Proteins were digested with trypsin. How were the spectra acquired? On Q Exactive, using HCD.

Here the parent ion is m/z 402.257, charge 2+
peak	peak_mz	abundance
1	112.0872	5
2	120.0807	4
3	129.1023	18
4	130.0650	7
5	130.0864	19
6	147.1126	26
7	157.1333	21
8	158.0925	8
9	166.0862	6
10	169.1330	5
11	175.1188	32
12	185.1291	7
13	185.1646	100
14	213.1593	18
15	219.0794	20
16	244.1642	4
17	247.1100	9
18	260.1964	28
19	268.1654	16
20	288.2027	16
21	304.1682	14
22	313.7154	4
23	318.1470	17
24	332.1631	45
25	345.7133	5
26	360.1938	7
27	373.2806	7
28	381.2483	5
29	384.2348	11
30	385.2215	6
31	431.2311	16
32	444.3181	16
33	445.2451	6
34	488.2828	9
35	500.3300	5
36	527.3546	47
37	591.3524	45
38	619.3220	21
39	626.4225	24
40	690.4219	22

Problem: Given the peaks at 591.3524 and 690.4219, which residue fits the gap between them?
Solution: The gap is 99.0695, which matches valine (V), residue mass 99.0684.

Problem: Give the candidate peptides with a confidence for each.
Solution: LVM[Oxidation]AIIK
Match confidence: 0.99

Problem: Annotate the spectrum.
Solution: 147.1126 y1, 260.1964 y2, 373.2806 y3, 444.3181 y4, 591.3524 y5, 690.4219 y6, 345.7133 y6^2, 213.1593 b2, 360.1938 b3, 431.2311 b4, 129.1023 y1-H2O, 130.0864 y1-NH3, 527.3546 y5-CH4SO, 626.4225 y6-CH4SO, 313.7154 y6-CH4SO^2, 185.1646 a2, 157.1333 int AI-CO, 185.1291 int AI, 219.0794 int M[Oxidation]A, 247.1100 int VM[Oxidation], 318.1470 int VM[Oxidation]A, 332.1631 int M[Oxidation]AI, 445.2451 int M[Oxidation]AII

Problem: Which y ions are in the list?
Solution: y1, y2, y3, y4, y5 and y6.

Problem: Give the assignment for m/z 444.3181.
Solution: m/z 444.3181 is due to y4, that is, the last 4 residues (AIIK), charge 1+.